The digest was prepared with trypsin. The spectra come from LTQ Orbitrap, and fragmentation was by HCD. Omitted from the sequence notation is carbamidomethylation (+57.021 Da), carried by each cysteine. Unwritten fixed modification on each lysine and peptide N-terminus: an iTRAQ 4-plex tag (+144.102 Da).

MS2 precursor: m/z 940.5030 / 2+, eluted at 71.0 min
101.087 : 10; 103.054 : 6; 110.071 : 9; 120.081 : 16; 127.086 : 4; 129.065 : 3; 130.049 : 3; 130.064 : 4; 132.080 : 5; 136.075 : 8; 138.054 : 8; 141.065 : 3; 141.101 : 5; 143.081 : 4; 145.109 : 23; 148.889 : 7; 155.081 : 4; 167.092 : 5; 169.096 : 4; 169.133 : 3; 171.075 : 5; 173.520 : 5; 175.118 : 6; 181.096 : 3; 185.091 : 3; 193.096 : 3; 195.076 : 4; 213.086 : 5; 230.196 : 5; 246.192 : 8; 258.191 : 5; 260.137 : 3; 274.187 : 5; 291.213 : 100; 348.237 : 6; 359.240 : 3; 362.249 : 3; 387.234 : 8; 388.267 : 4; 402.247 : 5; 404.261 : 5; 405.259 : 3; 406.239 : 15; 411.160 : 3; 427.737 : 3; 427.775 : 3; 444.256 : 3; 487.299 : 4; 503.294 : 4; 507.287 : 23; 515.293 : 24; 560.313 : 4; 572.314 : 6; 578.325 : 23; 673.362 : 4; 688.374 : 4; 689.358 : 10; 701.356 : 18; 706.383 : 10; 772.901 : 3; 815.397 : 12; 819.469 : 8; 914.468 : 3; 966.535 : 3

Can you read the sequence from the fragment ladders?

Converting the precursor at m/z 940.5030 (2+) to neutral mass gives 1878.991 Da.

Series: y; read from: C-terminus; start: water plus a proton (19.018):
y1 291.213: +272.195 = K(+144.10)
y2 406.239: +115.026 = D
y3 507.287: +101.048 = T
y4 578.325: +71.038 = A
y5 706.383: +128.058 = Q
y6 819.469: +113.086 = L/I
y7 966.535: +147.066 = F
Difference between MH+ and the last y ion: 913.46 = residues not identified by this step

b fragments, read from the N-terminus, starting with one proton (1.007):
b1 258.191: +257.184 = L/I with the terminal +144.10
b2 387.234: +129.043 = E
b3 515.293: +128.059 = Q
b4 572.314: +57.021 = G
b5 701.356: +129.042 = E
b6 815.397: +114.041 = N
b7 914.468: +99.071 = V

The matched sequence, LEQGENVFLQATDK, has a theoretical mass of 1878.993 Da. These steps cannot tell L from I.

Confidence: 99%
Peak assignments: y1 291.213; b3 515.293; y3 507.287; tag ion 145.109; y4 578.325; b5 701.356; imm F 120.081; y2 406.239; b6 815.397; y5 706.383; y5-NH3 689.358; y6 819.469; b2 387.234; b4 572.314; y1-NH3 274.187; b1 258.191; a1 230.196; y5-H2O 688.374; a5 673.362; a3 487.299; y4-H2O 560.313; b7 914.468; a2 359.240; y7 966.535